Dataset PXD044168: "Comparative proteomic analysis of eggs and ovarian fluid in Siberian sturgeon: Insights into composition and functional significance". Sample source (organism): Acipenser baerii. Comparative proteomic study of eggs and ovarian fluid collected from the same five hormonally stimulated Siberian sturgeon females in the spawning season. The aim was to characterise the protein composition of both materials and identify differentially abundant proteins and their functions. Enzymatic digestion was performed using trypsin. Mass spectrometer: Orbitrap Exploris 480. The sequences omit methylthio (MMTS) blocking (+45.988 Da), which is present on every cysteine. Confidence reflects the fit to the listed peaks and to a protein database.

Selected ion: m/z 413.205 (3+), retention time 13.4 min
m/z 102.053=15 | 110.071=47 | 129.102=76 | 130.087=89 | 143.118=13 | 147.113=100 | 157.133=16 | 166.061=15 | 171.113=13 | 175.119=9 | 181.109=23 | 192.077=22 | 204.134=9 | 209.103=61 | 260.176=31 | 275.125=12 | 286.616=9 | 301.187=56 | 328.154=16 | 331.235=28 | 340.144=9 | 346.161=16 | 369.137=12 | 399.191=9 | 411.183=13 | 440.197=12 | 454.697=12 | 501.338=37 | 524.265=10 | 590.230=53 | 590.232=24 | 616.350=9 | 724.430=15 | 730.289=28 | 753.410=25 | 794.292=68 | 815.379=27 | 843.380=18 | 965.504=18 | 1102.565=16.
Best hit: AHHEDM[+15.9949]GLALK - 99%
Mods: oxidation on M6
Explained intensity: 66%
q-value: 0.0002
Neutral mass: 1236.593 Da
Order taken from the database: A1-H2, E4-D5, A9-L10
Assigned peaks: H immonium (110.071), y(1)-H2O+ (129.102), y(1)-NH3+ (130.087), int. GL-CO (143.118), y(1)+ (147.113), int. GL (171.113), a(2)+ (181.109), b(2)+ (209.103), int. HH (275.125), b(5)-H2O++ (286.616), b(3)-H2O+ (328.154), y(3)+ (331.235), b(3)+ (346.161), b(6)++ (369.137), y(5)+ (501.338), b(5)+ (590.232), b(7)-CH4SO+ (730.289), b(7)+ (794.292), b(8)-CH4SO+ (843.380), y(9)-CH4SO+ (965.504), y(10)-CH4SO+ (1102.565)